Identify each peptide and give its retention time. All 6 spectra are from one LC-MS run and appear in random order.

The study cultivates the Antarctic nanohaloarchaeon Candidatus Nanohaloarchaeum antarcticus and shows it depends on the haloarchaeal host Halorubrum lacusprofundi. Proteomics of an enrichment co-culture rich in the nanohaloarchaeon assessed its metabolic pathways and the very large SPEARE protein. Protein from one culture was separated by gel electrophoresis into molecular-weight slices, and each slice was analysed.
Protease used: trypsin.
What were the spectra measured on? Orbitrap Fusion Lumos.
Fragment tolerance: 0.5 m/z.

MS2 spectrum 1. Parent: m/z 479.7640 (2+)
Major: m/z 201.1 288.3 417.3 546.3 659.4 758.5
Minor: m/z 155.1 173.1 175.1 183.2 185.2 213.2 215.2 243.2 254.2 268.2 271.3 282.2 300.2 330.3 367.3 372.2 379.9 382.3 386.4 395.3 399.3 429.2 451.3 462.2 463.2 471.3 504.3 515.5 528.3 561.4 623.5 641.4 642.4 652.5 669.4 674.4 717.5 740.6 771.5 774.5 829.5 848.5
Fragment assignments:
y1 175.1
y2 288.3
y3 417.3
y4 546.3
y5 659.4
y5^2 330.3
y6 758.5
y6^2 379.9
y7 829.5
b2 201.1
b3 300.2
y4-18 528.3
y5-17 642.4
b2-18 183.2
b3-18 282.2
b4-18 395.3
a2 173.1
Sequences that fit:
- EAVIEELR (prob. 0.99)
Eluted at 29.4 min

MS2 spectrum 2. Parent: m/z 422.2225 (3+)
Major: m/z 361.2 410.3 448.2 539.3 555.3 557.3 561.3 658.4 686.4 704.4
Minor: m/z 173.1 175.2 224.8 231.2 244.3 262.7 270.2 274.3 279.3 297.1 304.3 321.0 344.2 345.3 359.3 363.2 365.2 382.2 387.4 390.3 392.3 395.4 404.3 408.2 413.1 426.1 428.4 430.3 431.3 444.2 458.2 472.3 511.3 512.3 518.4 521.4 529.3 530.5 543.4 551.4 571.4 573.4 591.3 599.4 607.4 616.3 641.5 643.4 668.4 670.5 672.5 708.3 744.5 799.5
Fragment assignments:
y1 175.2
y3 361.2
y4 448.2
y5 561.3
y6 708.3
b4 428.4
b5 557.3
b6 704.4
y4-17 431.3
b5-18 539.3
b6-18 686.4
b4-18 or y7-18^2 410.3
Sequences that fit:
- EGKIEFLSGER (prob. 0.99)
Eluted at 28.5 min

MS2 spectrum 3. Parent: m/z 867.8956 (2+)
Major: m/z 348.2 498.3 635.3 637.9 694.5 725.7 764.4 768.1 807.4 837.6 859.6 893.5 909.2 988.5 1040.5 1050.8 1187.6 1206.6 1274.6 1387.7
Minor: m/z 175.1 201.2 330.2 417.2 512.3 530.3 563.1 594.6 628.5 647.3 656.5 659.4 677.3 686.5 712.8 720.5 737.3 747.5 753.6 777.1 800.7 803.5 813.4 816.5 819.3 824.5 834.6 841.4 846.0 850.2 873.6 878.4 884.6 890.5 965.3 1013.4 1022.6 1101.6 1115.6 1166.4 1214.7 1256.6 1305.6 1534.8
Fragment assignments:
y1 175.1
y4 498.3
y5 635.3
y6 764.4
y7 893.5
y8 1040.5
y9 1187.6
y10 1274.6
y10^2 637.9
y11 1387.7
y11^2 694.5
y12 1534.8
y12^2 768.1
y13^2 803.5
b2 201.2
b3 348.2
y6-17 747.5
y8-18 1022.6
y10-18 1256.6
b3-18 330.2
b5-18 530.3
b6-18 677.3
b7-18 824.5
Sequences that fit:
- EAFLSFFEEHGHER (prob. 0.99)
Eluted at 34.5 min

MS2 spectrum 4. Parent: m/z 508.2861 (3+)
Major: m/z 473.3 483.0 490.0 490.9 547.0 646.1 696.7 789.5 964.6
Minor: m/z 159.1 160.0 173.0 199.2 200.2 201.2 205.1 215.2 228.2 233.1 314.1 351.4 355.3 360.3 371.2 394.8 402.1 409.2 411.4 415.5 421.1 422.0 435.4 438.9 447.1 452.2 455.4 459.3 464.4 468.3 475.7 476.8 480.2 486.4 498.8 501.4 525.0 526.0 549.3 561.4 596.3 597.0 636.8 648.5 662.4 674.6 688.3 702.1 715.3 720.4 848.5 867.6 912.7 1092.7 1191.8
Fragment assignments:
y3 435.4
y6 720.4
y7 867.6
y8 964.6
y8^2 483.0
y9 1092.7
y9^2 547.0
y10 1191.8
y10^2 596.3
y11^2 646.1
y12^2 696.7
b2 233.1
a2 205.1
Sequences that fit:
- MTVVKPFGDLFLR (prob. 0.99)
Eluted at 37.6 min

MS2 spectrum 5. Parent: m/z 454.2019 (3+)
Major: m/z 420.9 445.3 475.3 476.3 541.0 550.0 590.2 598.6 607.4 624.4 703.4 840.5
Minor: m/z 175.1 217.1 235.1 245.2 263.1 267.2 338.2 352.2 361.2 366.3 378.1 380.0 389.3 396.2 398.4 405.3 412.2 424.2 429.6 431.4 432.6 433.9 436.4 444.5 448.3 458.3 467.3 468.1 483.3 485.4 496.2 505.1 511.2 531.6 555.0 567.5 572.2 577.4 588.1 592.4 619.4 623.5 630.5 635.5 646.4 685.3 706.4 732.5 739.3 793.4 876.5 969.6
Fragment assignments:
y1 175.1
y2 338.2
y3 475.3
y4 590.2
y5 703.4
y5^2 352.2
y6 840.5
y6^2 420.9
y7 969.6
y7^2 485.4
y8^2 550.0
y9^2 607.4
b2 263.1
y4-18 572.2
y8-18^2 541.0
y9-18^2 or y9-17^2 598.6
Sequences that fit:
- FDEEHLDHYR (prob. 0.99)
Eluted at 24.5 min

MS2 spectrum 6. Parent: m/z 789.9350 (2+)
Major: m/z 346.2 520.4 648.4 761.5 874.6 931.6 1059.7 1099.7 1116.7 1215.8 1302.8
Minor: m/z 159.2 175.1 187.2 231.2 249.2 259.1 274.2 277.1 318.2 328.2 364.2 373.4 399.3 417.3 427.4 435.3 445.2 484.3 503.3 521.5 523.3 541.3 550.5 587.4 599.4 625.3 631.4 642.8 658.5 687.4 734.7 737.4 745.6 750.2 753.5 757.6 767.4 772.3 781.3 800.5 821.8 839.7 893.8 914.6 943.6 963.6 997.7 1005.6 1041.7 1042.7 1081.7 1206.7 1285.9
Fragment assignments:
y1 175.1
y2 274.2
y3 373.4
y6 761.5
y7 874.6
y8 931.6
y9 1059.7
y10 1116.7
y11 1215.8
y12 1302.8
b2 277.1
b3 364.2
b11 1206.7
y4-17 503.3
y10-17 1099.7
b2-18 259.1
b3-18 346.2
b4-18 445.2
b7-18 687.4
b8-18 800.5
a2 249.2
a4 435.3
y4 or b5 520.4
y5 or b6 648.4
Sequences that fit:
- EFSVGQGLLQFVVR (prob. 0.99)
Eluted at 42.6 min